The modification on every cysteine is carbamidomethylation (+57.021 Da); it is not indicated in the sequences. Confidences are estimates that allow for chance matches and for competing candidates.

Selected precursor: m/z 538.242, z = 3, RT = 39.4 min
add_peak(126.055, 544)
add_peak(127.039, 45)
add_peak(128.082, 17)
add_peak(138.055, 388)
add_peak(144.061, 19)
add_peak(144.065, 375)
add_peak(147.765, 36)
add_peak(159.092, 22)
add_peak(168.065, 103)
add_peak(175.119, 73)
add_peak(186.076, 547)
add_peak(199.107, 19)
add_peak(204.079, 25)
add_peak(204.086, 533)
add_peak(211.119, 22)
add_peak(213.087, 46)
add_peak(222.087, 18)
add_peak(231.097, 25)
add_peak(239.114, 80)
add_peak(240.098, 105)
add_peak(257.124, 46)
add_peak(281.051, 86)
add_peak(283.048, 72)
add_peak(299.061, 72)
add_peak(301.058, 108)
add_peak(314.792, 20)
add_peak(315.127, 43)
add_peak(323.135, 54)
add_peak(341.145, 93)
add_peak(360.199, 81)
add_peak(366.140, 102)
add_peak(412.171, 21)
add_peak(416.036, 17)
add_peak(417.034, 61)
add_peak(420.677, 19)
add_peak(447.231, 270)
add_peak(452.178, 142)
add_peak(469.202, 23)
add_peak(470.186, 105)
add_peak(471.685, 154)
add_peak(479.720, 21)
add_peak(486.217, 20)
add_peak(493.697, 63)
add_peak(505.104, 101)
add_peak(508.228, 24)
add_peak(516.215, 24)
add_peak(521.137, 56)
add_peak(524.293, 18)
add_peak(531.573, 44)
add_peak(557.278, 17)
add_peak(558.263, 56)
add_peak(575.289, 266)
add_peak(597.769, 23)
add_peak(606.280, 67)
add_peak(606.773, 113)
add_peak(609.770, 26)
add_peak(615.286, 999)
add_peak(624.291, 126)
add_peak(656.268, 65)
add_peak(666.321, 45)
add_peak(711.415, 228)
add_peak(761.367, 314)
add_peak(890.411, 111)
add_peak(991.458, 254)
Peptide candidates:
  QQTEWQSGQR, carrying O-linked sugar of composition HexNAc1Hex1 (+365.132 Da) at an undetermined site: probable, 90%
Peak annotations:
ox HexNAc fragment: 138.055
ox HexNAc fragment: 144.065
Imm-W: 159.092
ox HexNAc-2H2O: 168.065
y1: 175.119
ox HexNAc-H2O: 186.076
ox HexNAc: 204.086
int TE-H2O: 213.087
int TE: 231.097
b2-H2O: 239.114
b2-NH3: 240.098
b2: 257.124
b3-NH3: 341.145
y3: 360.199
ox HexHexNAc: 366.140
y4: 447.231
b4-H2O: 469.202
b4-NH3: 470.186
y5-H2O: 557.278
y5-NH3: 558.263
y5: 575.289
Y0++: 624.291
b5-NH3: 656.268
y6: 761.367
y7: 890.411
y8: 991.458

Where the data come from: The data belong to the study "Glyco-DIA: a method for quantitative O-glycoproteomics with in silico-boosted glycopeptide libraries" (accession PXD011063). The sample was taken from Homo sapiens. Serum digested with trypsin after RapiGest, reduction and alkylation; C18 cleanup; neuraminidase desialylation; Jacalin lectin weak affinity chromatography for T/Tn glycopeptides; high-pH fractionation; Orbitrap Fusion HCD DDA. The sample: material: serum; depletion: top 12 abundant proteins depleted; extract: Jacalin lectin enrichment (T/Tn glycopeptides), high-pH fractionated. Proteins were proteolysed with trypsin. Instrument: Orbitrap Fusion; fragmentation: HCD.